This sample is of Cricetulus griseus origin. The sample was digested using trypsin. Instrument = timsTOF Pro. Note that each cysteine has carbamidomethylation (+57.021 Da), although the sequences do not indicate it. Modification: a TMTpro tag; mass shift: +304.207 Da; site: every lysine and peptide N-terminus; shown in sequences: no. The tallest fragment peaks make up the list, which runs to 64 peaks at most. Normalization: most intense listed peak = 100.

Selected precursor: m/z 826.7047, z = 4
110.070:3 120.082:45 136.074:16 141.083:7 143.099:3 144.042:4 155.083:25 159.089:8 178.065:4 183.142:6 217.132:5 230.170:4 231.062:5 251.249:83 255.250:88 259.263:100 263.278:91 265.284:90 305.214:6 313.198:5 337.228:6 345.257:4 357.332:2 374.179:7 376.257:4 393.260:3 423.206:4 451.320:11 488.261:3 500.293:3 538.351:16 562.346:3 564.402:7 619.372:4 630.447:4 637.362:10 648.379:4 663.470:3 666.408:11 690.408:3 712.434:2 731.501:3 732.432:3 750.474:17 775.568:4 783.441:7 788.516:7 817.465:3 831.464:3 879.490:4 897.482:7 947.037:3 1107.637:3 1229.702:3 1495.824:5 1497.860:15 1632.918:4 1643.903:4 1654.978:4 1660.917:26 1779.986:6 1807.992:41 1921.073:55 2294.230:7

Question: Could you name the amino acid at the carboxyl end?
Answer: K, lysine.

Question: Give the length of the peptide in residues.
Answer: The peptide is 20 residues long.

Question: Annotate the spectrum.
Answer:
451.320	y1 +K
538.351	y2 +S
666.408	y3 +Q
897.482	y5 +AC
1643.903	y11
376.257	b1 +A
637.362	b3 +NF
879.490	b5 +IE
1497.860	b8 +ADK
1660.917	b9 +Y
1807.992	b10 +F
1921.073	b11 +L
2294.230	b14 +PFE
732.432	b4-H2O
1632.918	a9
1779.986	a10
619.372	internal ADK
120.082	imm(F)
136.074	imm(Y)
305.214	tag ion

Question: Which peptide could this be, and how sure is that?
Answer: ANFIEADKYFLPFELACQSK [0.99]

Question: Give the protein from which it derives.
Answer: ADP ribosylation factor guanine nucleotide exchange factor 2 (Arfgef2, A0A8C2MHG9), residues 60 to 79.